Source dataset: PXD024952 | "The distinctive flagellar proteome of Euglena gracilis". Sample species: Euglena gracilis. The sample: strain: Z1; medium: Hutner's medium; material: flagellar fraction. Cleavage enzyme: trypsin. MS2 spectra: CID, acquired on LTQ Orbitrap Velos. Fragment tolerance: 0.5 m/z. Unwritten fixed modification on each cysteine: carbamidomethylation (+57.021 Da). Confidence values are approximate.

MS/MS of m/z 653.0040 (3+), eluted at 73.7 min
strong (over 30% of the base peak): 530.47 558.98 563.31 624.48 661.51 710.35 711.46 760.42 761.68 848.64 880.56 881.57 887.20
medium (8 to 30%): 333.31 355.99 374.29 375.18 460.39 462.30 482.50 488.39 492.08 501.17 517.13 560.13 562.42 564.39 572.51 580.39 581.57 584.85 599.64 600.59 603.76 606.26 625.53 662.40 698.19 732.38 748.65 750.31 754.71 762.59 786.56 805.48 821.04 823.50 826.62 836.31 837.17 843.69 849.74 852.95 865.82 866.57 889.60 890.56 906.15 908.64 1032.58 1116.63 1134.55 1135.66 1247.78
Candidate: LGVEYVVESTGLFTEADK
Estimated probability: 0.99
Mass error: +8.9 ppm | Share of listed intensity explained: 52% | Backbone bonds with an ion: 12 of 17 | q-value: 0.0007 | Precursor neutral mass: 1955.990 Da | Order taken from the database: L1-Y5, S9-T10
Assignments:
333.31: y3
462.30: y4
563.31: y5
710.35: y6
355.99: y6^2
823.50: y7
880.56: y8
599.64: y11^2
562.42: b5
661.51: b6
760.42: b7
889.60: b8
1134.55: b11
1247.78: b12
624.48: b12^2
748.65: b14^2
848.64: b16^2
906.15: b17^2
805.48: y7-18
530.47: b10-18^2
1116.63: b11-18
558.98: b11-18^2
698.19: b13^2 or y13^2
564.39: y5 iso1
662.40: b6 iso1
711.46: y6 iso1
890.56: b8 iso1